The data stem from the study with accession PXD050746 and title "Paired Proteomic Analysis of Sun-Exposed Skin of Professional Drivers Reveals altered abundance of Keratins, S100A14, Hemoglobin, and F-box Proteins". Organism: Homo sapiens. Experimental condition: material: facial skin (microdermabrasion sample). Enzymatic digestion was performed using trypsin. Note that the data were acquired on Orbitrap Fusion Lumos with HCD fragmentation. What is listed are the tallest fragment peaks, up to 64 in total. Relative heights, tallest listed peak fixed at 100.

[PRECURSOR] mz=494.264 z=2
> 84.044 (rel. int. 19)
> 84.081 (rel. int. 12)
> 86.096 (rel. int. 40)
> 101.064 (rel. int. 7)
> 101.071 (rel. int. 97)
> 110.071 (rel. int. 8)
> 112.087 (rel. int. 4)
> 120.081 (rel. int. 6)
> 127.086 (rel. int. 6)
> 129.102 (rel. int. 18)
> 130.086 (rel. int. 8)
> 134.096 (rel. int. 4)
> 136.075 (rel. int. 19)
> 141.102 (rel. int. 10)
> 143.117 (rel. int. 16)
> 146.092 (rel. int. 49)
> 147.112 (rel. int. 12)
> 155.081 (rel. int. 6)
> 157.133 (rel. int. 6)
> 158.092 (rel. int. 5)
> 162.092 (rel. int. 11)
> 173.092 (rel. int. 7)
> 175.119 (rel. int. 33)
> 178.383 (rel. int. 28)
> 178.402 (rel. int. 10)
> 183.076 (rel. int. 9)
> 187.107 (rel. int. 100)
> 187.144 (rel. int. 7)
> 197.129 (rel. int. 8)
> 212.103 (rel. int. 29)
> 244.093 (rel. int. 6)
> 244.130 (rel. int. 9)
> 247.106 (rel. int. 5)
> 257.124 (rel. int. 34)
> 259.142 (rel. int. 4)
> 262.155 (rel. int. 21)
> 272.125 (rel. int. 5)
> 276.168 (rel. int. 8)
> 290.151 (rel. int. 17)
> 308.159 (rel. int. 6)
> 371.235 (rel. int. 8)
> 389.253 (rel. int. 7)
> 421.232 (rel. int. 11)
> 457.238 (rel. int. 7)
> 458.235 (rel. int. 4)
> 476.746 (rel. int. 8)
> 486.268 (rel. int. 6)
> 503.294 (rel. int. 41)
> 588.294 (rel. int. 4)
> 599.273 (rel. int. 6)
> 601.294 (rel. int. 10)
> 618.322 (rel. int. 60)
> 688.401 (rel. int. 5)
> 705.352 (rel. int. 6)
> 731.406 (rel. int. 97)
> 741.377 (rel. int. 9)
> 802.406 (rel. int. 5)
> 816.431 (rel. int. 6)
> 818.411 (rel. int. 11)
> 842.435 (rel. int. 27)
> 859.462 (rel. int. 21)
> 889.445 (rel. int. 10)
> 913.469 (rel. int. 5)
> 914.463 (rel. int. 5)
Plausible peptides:
1) (cam)-AQIDNLTR: 90%
Calculated monoisotopic mass: 986.5145 Da | Bond coverage: 7 of 7 | Protein match: Desmoplakin (DSP, P15924) | Residues: 1393-1400 | Protein's organism: Homo sapiens | Order not shown by the fragments: none
Fragment ions: 84.044 [Q-NH3 immonium] | 86.096 [L/I immonium] | 101.071 [a_1] | 112.087 [R-NH3 immonium] | 158.092 [y_1-NH3] | 175.119 [y_1] | 257.124 [b_2] | 259.142 [y_2-NH3] | 276.168 [y_2] | 389.253 [y_3] | 421.232 [y_7-H2O²⁺] | 486.268 [y_4-NH3] | 503.294 [y_4] | 599.273 [b_5] | 601.294 [y_5-NH3] | 618.322 [y_5] | 731.406 [y_6] | 842.435 [y_7-NH3] | 859.462 [y_7]